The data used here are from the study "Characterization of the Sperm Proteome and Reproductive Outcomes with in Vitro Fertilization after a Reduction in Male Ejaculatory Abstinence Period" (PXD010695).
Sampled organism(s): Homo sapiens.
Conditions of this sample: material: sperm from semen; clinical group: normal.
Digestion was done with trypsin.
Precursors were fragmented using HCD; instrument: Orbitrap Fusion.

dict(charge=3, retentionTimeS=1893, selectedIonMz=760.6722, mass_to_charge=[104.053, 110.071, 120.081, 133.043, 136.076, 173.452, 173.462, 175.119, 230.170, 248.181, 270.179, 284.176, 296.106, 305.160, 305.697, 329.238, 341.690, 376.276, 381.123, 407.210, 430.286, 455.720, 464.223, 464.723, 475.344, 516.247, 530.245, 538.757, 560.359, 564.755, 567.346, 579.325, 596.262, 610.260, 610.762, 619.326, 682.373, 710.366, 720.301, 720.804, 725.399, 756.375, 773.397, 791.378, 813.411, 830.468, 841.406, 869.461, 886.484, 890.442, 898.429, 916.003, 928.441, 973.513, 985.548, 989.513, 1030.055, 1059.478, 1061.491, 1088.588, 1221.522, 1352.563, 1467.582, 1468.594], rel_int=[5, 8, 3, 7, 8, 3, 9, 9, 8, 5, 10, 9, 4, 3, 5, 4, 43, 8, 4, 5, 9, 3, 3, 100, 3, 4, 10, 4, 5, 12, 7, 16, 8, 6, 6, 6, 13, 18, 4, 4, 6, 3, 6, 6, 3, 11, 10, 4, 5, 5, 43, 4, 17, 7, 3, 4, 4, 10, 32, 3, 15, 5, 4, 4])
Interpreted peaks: 175.119 [y1] | 579.325 [y5] | 710.366 [y6] | 841.406 [y7] | 898.429 [y8] | 1061.491 [y9] | 1221.522 [y10] | 1352.563 [y11] | 1467.582 [y12] | 329.238 [b1] | 430.286 [b2] | 567.346 [b3] | 284.176 [b3++] | 682.373 [b4] | 341.690 [b4++] | 813.411 [b5] | 407.210 [b5++] | 928.441 [b6] | 464.723 [b6++] | 1059.478 [b7] | 530.245 [b7++] | 610.260 [b8++] | 720.301 [b10++] | 305.160 [y2-NH3] | 455.720 [b6-H2O++] | 381.123 [int(C(cam)YG)] | 104.053 [Imm-M] | 110.071 [Imm-H] | 120.081 [Imm-F] | 133.043 [Imm-C(cam)] | 136.076 [Imm-Y] | 230.170 [intact tag] | 610.762 [b8++ iso1] | 720.804 [b10++ iso1] | 1468.594 [y12 iso1]
Putative peptide: (tmt)-VTHDMDMC(cam)YGMMGSLFR, probability 0.99
Calculated monoisotopic mass: 2278.9868 Da
Error: +3.5 ppm
Explained intensity: 74%
Bonds covered: 13 of 16
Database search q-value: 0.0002
From protein: Cytosolic purine 5'-nucleotidase (NT5C2, P49902)
Organism: Homo sapiens
Precursor neutral mass: 2278.995 Da
Residues the ladder does not order: G13-F16